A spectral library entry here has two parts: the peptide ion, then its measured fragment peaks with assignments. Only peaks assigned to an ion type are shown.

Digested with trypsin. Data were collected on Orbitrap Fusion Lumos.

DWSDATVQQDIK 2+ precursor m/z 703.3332
129.10 | 13 (y1-18) / 130.09 | 9 (y1-17) / 147.11 | 20 (y1)
159.09 | 17 (Imm-W) / 201.12 | 5 (int. TV) / 203.07 | 6 (int. SD)
228.14 | 8 (int. VQ) / 244.09 | 5 (int. QD) / 257.12 | 5 (int. QQ)
260.20 | 26 (y2) / 274.12 | 100 (a2) / 284.10 | 23 (b2-18)
302.11 | 32 (b2) / 372.15 | 14 (int. QQD) / 375.15 | 7 (int. SDAT)
375.22 | 13 (y3) / 471.22 | 8 (int. VQQD) / 503.28 | 18 (y4)
613.33 | 10 (y5-18) / 614.32 | 19 (y5-17) / 631.34 | 25 (y5)
730.41 | 22 (y6) / 831.46 | 34 (y7) / 902.50 | 25 (y8)
1000.49 | 5 (y9-17) / 1017.53 | 23 (y9) / 1104.56 | 68 (y10)
Confidence in the match: 99%